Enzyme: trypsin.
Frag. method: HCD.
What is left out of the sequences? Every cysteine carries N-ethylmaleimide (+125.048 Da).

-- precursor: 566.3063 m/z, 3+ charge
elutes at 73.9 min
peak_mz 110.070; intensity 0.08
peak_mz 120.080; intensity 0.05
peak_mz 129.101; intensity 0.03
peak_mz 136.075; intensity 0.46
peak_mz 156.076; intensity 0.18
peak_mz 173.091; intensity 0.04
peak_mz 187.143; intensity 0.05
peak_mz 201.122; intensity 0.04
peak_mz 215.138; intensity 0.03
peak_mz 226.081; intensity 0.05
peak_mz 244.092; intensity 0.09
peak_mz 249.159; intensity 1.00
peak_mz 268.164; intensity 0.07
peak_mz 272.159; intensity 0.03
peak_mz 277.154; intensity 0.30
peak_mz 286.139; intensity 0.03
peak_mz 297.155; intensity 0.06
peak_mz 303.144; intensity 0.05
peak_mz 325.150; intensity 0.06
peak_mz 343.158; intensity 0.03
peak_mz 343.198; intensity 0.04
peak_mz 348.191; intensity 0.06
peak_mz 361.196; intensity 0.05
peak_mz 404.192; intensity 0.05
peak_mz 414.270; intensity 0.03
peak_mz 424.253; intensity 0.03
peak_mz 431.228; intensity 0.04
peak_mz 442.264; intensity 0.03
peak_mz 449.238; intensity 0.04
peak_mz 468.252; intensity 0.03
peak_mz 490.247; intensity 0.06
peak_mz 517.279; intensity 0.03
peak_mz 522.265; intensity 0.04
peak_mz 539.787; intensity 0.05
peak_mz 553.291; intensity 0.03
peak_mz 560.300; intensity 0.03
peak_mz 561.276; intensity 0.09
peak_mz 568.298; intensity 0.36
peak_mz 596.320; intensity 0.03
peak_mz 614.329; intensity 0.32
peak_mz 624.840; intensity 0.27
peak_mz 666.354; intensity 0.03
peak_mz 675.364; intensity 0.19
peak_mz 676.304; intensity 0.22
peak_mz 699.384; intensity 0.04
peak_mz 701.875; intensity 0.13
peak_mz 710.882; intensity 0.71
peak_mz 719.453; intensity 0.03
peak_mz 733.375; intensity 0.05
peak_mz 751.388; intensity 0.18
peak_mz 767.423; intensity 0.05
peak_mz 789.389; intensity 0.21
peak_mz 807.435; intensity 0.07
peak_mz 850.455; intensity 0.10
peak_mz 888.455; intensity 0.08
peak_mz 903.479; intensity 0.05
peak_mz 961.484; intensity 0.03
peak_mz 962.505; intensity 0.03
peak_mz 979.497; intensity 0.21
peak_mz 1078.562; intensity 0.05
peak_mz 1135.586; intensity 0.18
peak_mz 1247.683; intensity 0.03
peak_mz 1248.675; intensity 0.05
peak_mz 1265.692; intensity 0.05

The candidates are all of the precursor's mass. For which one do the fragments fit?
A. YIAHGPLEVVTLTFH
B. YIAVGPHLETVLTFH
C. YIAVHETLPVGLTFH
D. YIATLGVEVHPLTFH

D, which is YIATLGVEVHPLTFH. Matches (b and y ions) = 9 for A, 9 for B, 10 for C and 21 for D.

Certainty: 99%
Peak identities:
mz,ion
110.070,immonium H
120.080,immonium F
136.075,immonium Y
156.076,y_1
173.091,int(AT)
187.143,int(TL-28)
215.138,int(TL)
249.159,a_2
272.159,int(TLG)
277.154,b_2
286.139,int(GVE)
303.144,y_2
343.198,int(ATLG)
348.191,b_3
404.192,y_3
431.228,b_4-18
449.238,b_4
490.247,y_8^2
517.279,y_4
539.787,y_9^2
560.300,precursor-18^3
568.298,y_10^2
596.320,y_5-18
614.329,y_5
624.840,y_11^2
666.354,y_12-18^2
675.364,y_12^2
701.875,y_13-18^2
710.882,y_13^2
733.375,y_6-18
751.388,y_6
767.423,y_14^2
850.455,y_7
961.484,y_8-18
979.497,y_8
1078.562,y_9
1135.586,y_10
1248.675,y_11